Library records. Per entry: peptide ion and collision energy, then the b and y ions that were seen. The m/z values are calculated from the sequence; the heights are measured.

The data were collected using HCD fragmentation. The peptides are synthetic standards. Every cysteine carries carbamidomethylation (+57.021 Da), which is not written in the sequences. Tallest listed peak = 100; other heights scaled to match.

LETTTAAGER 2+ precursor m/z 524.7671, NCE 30
175.12	6	y1
243.13	64	b2
302.66	1	y6++
304.16	1	y2
344.18	10	b3
361.18	13	y3
403.70	2	y8++
432.22	23	y4
503.26	29	y5
604.30	38	y6
705.35	30	y7
806.40	100	y8
935.44	13	y9

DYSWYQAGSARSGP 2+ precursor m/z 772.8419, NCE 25
116.07	13	y1
173.09	9	y2
260.12	10	y3
279.10	23	b2
366.13	31	b3
415.71	3	y9++
416.23	21	y4
487.26	19	y5
497.24	11	y10++
552.21	16	b4
574.29	21	y6
590.28	16	y11++
631.32	100	y7
633.80	14	y12++
702.35	94	y8
715.27	14	b5
830.41	79	y9
843.33	7	b6
914.37	11	b7
971.39	2	b8
993.47	83	y10
1058.42	2	b9
1179.55	14	y11
1266.59	10	y12
1285.56	8	b11
1372.59	3	b12
1429.61	4	b13

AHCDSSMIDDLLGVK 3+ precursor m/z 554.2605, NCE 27
147.11	6	y1
209.10	3	b2
246.18	2	y2
303.20	12	y3
369.13	2	b3
380.22	2	y7++
395.14	2	b7++
416.29	8	y4
436.76	8	y8++
451.68	2	b8++
484.16	3	b4
502.28	2	y9++
529.37	8	y5
571.19	5	b5
644.40	19	y6
658.22	30	b6
759.42	100	y7
789.27	50	b7
872.51	42	y8
902.35	2	b8
1003.55	4	y9
1132.40	3	b10
1245.49	2	b11

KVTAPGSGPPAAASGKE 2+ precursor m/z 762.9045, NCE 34
148.06	3	y1
228.17	19	b2
276.16	23	y2
329.22	14	b3
333.18	19	y3
398.22	3	b9++
400.26	53	b4
420.21	27	y4
446.75	5	b10++
482.27	5	b11++
491.25	20	y5
517.79	5	b12++
553.30	3	b13++
562.28	16	y6
563.28	48	y13++
598.80	6	y14++
633.32	3	y7
641.36	5	b7
698.38	11	b8
730.37	9	y8
795.44	2	b9
827.43	34	y9
884.45	17	y10
963.53	5	b11
971.48	9	y11
1028.50	14	y12
1034.56	8	b12
1105.60	9	b13
1125.55	100	y13
1192.63	5	b14
1196.59	11	y14
1249.65	3	b15
1297.64	14	y15

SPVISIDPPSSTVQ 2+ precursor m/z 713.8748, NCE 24
147.08	100	y1
185.09	2	b2
246.14	29	y2
284.16	15	b3
347.19	3	y3
397.24	23	b4
484.28	8	b5
597.36	7	b6
618.31	4	y6
712.39	50	b7
715.36	49	y7
809.44	3	b8
830.39	11	y8
906.49	2	b9
993.53	11	b10
1030.51	8	y10
1080.56	6	b11
1143.59	2	y11
1181.60	19	b12
1280.67	36	b13

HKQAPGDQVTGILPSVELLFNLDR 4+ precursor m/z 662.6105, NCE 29
175.12	11	y1
290.15	8	y2
332.67	2	y5++
389.22	3	y6++
403.23	8	y3
431.71	3	b8++
445.76	1	y7++
449.25	1	b13+++
465.26	4	b4
481.25	6	b9++
510.61	2	b15+++
517.27	32	y4
531.77	4	b10++
560.28	14	b11++
586.64	2	b17+++
603.33	6	y10++
616.82	39	b12++
624.34	2	b18+++
651.86	11	y11++
664.34	100	y5
673.36	66	b13++
708.40	2	y12++
721.89	2	b14++
734.36	2	b7
765.41	15	b15++
777.43	44	y6
814.94	10	b16++
862.42	2	b8
879.46	43	b17++
890.51	18	y7
936.00	13	b18++
961.48	2	b9
992.55	2	b19++
1019.55	13	y8
1118.62	2	y9
1205.65	2	y10
1232.64	4	b12
1302.71	4	y11
1345.72	6	b13

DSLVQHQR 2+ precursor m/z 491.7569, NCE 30
175.12	29	y1
203.07	17	b2
303.18	19	y2
316.15	42	b3
334.19	27	y5++
390.73	25	y6++
415.22	8	b4
434.24	21	y7++
440.24	48	y3
568.30	100	y4
667.36	67	y5
780.45	7	y6